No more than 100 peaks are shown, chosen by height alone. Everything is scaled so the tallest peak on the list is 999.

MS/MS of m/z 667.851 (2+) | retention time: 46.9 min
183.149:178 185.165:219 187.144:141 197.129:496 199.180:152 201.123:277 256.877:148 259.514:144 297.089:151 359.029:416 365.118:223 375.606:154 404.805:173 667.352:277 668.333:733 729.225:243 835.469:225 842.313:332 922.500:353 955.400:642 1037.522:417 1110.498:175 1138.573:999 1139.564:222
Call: PVTDSIADFITR
Confidence: good
Modified residues: none | Chemical formula: C59H95N15O20 | Bond coverage: 4 of 11 | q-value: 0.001 | Protein: Small ribosomal subunit protein uS8 (rpsH, P59031) | Location: 2-13 | Precursor neutral mass: 1333.687 Da | Residues whose order the peaks leave open: P1-V2, I6-R12
Interpreted peaks: [(1138.573, "y10"), (197.129, "b2"), (1037.522, "y9"), (922.500, "y8"), (835.469, "y7")]

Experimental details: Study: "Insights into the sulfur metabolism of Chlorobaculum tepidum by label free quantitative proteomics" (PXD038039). The sample originates from Chlorobaculum tepidum TLS. The sample: material: extracellular sulfur globules; time: 40 hours post incubation. For digestion, trypsin was used. Fragmented using HCD.